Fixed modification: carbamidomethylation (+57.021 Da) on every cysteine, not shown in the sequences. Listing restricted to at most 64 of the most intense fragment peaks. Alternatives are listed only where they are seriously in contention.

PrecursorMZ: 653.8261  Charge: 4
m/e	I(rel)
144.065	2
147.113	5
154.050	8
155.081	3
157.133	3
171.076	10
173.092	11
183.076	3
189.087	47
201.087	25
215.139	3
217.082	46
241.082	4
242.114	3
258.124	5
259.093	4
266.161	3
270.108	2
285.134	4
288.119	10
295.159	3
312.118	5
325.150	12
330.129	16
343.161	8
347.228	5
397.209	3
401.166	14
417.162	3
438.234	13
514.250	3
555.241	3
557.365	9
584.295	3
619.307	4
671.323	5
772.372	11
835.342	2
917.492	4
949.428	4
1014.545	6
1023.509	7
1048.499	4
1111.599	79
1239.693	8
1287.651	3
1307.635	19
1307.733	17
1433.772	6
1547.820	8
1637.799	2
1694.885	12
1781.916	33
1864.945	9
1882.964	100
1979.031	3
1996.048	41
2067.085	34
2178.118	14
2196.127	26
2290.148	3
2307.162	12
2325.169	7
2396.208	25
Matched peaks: y18 = 1882.964, y11 = 1111.599, a2 = 189.087, b2 = 217.082, y19 = 1996.048, y20 = 2067.085, y17 = 1781.916, y21 = 2196.127, int EA = 201.087, y23 = 2396.208, int EAE = 330.129, int AEEA = 401.166, y21-H2O = 2178.118, y16 = 1694.885, y22-H2O = 2307.162, int EA-CO = 173.092, b3 = 288.119, y5 = 557.365, y18-H2O = 1864.945, y15 = 1547.820, y12 = 1239.693, y22 = 2325.169, y10 = 1014.545, y14 = 1433.772, int EAE-H2O = 312.118, y1 = 147.113, y3 = 347.228, int EE = 259.093, y9 = 917.492, int EE-H2O = 241.082, int PG = 155.081, int PGS = 242.114, int HK = 266.161, b4 = 417.162, int EA-H2O = 183.076, int PPGSSE = 555.241, int IT = 215.139, y19-NH3 = 1979.031, b3-H2O = 270.108
Sequences that fit:
- SEAEEAITSFNGHKPPGSSEPITVK: almost certain
Theoretical neutral mass: 2611.2766 Da
Share of listed intensity explained: 80%
Bond coverage: 17 of 24
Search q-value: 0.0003
Protein: ELAV-like protein 1 (Elavl1, P70372)
Residues: 158-182
Species: Mus musculus
Neutral mass: 2611.275 Da
Stretches of unproven order: S1-E2, G12-H13, G17-E20, P21-I22, T23-V24

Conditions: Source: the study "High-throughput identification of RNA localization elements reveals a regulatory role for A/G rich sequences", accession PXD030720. The biological material was derived from Mus musculus. Protein cleavage by trypsin. Recorded on Q Exactive HF. These are deconvoluted peaks, so an ion of higher charge, the precursor included, can appear at its 1+ m/z.